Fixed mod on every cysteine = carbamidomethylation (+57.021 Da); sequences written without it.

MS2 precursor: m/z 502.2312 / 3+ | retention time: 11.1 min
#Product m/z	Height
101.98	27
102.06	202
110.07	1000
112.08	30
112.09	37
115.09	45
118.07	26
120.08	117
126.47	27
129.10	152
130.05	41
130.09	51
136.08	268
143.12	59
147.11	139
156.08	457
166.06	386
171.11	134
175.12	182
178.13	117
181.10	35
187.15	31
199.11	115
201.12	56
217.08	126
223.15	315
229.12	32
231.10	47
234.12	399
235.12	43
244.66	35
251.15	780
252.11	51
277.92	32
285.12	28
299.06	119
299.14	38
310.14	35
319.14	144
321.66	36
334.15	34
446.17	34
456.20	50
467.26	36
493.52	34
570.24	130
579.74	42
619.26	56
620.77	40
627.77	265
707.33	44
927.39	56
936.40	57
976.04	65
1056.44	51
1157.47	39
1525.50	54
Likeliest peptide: LHPTEEEVNHYH
Estimated confidence: 0.99
Next best: none
Modified residues: none
Chemical formula: C66H93N19O22
Error: -1.6 ppm
Protein: 2-acylglycerol O-acyltransferase 3 (MOGAT3, Q86VF5)
Location: 301-312
Taxon: Homo sapiens
Precursor neutral mass: 1503.672 Da
Identified fragments: {"imm(E)": 102.06, "imm(H)": 110.07, "imm(Y)": 136.08, "y(1)": 156.08, "internal PT-CO": 171.11, "internal PT-H2O": 181.10, "internal PT": 199.11, "internal EV-CO": 201.12, "a(2)": 223.15, "internal EV": 229.12, "internal TE": 231.10, "b(2)": 251.15, "internal NH": 252.11, "y(2)": 319.14, "y(3)": 456.20, "y(4)": 570.24, "y(10)-NH3++": 619.26, "y(10)++": 627.77, "b(6)": 707.33, "y(7)": 927.39, "y(8)": 1056.44, "y(9)": 1157.47}

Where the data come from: The analysed material came from Homo sapiens. These are HCD spectra.